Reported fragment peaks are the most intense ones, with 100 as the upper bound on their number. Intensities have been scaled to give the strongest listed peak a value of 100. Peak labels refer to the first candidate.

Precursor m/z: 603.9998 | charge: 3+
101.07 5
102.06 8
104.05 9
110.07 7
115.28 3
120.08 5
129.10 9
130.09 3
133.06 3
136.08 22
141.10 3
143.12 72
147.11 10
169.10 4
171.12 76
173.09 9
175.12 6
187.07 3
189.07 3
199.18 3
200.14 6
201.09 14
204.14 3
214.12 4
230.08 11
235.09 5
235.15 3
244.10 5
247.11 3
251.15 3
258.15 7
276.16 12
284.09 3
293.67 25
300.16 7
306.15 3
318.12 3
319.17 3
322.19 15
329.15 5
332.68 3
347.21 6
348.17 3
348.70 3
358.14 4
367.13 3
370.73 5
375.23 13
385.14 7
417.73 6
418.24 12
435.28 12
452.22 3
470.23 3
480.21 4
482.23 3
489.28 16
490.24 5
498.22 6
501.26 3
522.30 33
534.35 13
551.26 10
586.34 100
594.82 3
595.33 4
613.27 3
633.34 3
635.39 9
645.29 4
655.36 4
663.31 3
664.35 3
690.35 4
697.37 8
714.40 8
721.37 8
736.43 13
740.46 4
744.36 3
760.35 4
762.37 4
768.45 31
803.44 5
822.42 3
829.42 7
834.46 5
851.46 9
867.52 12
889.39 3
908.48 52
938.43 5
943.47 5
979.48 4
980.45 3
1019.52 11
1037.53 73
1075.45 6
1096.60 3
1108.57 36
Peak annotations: y1 175.12 | y3 347.21 | y4 418.24 | y5 489.28 | y6 586.34 | y6(2+) 293.67 | y7 714.40 | y8 829.42 | y9 943.47 | b3 322.19 | b4 435.28 | b5 534.35 | b7 768.45 | b8 867.52 | b10 1096.60 | y7-NH3 697.37 | y7-H2O(2+) 348.70 | a7 740.46 | internal VND 329.15 | internal NDQ 358.14 | immonium Q 101.07 | immonium H 110.07 | immonium Y 136.08
Assignment: ALHIVAYVNDQPAATAR (99%)
Calculated mass: 1808.9533 Da | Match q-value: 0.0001 | Neutral mass: 1808.978 Da | Order not shown by the fragments: A1-H3, A6-Y7, T15-A16
Probable co-eluting peptide: VAEGDTIFVEK, 2+, precursor 604.32. Ions: y1 147.11 | b2 171.12 | y2 276.16 | b3 300.16 | y3 375.23 | y4 522.30 | y6 736.43 | y7 851.46 | y8 908.48 | y9 1037.53 | y10 1108.57

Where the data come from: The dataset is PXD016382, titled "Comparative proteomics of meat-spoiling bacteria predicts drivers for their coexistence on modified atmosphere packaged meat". Proteolysis: trypsin. The measurements used Q Exactive HF-X as the mass spectrometer and HCD for fragmentation.